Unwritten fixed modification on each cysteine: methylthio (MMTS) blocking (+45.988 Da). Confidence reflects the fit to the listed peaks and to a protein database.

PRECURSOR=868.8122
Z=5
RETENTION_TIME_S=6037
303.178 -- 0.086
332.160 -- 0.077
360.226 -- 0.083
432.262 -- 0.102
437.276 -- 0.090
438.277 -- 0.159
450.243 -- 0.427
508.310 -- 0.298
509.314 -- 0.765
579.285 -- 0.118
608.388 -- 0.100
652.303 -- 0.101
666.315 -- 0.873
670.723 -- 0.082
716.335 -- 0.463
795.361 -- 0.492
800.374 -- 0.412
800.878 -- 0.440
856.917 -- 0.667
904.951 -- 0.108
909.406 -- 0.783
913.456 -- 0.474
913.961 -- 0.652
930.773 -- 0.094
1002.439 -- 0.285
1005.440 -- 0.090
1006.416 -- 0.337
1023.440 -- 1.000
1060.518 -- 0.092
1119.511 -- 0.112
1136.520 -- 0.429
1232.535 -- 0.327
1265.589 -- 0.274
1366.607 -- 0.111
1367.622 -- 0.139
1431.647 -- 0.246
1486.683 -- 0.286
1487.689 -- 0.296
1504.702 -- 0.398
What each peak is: 303.178 -> y2, 450.243 -> y3, 579.285 -> y4, 652.303 -> b11++, 666.315 -> y5, 716.335 -> b12++, 795.361 -> y6, 800.374 -> b14++, 800.878 -> b14++ M+1, 856.917 -> b15++, 904.951 -> b16-NH3++, 909.406 -> y7, 913.456 -> b16++, 913.961 -> b16++ M+1, 1005.440 -> y8-H2O, 1006.416 -> y8-NH3, 1023.440 -> y8, 1060.518 -> b9, 1119.511 -> y9-NH3, 1136.520 -> y9, 1265.589 -> y10, 1366.607 -> y11, 1431.647 -> b12, 1487.689 -> b26++
Possible sequences: {"KLHQESEHANEQPAIIPQKDSSEETFTELNNESEFQR": "good, 90%"}
Formula: C184H283N53O69; Precursor mass error: -0.4 ppm; Bond coverage: 16 of 36; Neutral mass: 4339.025 Da; Order not fixed by the main ion series: K1-A9, N10-E11, P13-A14, P17-F26, Q36-R37

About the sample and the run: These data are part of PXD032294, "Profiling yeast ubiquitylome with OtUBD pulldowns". Sampled organism(s): Saccharomyces cerevisiae. Proteolysis: trypsin. The measurements were made on Q Exactive.